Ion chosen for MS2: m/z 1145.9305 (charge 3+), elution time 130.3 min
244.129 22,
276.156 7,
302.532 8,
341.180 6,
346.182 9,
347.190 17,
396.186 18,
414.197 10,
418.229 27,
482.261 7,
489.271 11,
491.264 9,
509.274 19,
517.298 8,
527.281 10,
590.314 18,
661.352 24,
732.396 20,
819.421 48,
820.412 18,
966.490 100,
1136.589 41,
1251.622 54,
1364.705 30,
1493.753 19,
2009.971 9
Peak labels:
| m/z | ion |
|---|---|
| 276.156 | y_2 |
| 347.190 | y_3 |
| 418.229 | y_4 |
| 489.271 | y_5 |
| 590.314 | y_6 |
| 661.352 | y_7 |
| 732.396 | y_8 |
| 819.421 | y_9 |
| 966.490 | y_10 |
| 1136.589 | y_12 |
| 1251.622 | y_13 |
| 1364.705 | y_14 |
| 1493.753 | y_15 |
| 244.129 | b_3 |
| 414.197 | b_5-H2O |
| 527.281 | b_6-H2O |
Candidate: SVGSTLGLDTIALAKVETDAELDGIFSAATAAAEK (90%)
PTMs: none | Theoretical neutral mass: 3434.7668 Da | Intensity explained: 81% | Order taken from the database: S1-G3, S4-A20, G24-I25, E34-K35

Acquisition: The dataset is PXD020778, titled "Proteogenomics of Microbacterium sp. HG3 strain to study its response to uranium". Organism of origin: Microbacterium sp. Sample details: strain: HG3. Proteins were cut into peptides with trypsin. Spectra were acquired on Q Exactive HF.